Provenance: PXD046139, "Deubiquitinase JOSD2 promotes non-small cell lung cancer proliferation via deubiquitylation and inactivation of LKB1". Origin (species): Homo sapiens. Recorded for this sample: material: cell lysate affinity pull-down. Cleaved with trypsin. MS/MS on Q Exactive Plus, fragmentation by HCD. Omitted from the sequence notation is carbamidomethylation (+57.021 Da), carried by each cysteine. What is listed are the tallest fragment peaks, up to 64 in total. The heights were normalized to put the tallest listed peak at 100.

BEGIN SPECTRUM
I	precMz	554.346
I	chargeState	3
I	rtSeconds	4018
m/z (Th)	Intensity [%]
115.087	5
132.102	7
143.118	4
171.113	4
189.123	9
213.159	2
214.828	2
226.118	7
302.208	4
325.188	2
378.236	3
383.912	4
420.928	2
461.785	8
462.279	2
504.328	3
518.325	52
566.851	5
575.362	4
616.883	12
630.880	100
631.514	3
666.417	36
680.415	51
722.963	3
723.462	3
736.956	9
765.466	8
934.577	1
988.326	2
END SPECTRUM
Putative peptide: RRPLSQLALPQVLGL - confident, 99%
PTMs: none
Formula: C75H133N23O19
Explained intensity: 75%
Bond coverage: 7 of 14
Neutral mass: 1660.016 Da
Residues the ladder does not order: R1-A8
Peak annotations:
ion	m/z
b11(2+)	630.880
b9(2+)	518.325
b12(2+)	680.415
y2	189.123
b13(2+)	736.956
b8(2+)	461.785
b14(2+)	765.466
internal-PQ	226.118
y1	132.102
b10(2+)	566.851
y2-H2O	171.113
y3	302.208
internal-VL	213.159
internal-PQV	325.188